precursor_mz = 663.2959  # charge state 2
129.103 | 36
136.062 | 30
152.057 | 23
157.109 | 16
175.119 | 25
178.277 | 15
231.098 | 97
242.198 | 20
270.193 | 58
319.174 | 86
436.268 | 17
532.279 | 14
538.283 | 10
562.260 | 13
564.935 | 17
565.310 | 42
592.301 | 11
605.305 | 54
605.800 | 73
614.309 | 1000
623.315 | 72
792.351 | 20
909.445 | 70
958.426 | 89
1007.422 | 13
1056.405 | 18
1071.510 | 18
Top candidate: RLPS[Phospho]TEQDSGR (98%)
Modified residues: phosphorylation on S4
Backbone bonds with an ion: 5 of 10
Observed mass: 1324.577 Da
Marked peaks:
- 614.31: prec-H3PO4^2+
- 231.10: int(TE)
- 958.43: y9-H3PO4
- 319.17: y3
- 909.45: b8-H3PO4
- 270.19: b2
- 175.12: y1
- 242.20: a2
- 792.35: y7
- 1071.51: y10-H3PO4
- 1056.41: y9
- 436.27: b4-H3PO4
- 157.11: y1-H2O
- 1007.42: b8
- 562.26: y5

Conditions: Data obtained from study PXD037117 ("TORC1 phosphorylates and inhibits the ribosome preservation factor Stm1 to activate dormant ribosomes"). The study covers Saccharomyces cerevisiae and Homo sapiens. Recorded for this sample: extract: phosphopeptides (Fe(III)-IMAC enrichment). Mass spectrometer: Orbitrap Fusion Lumos.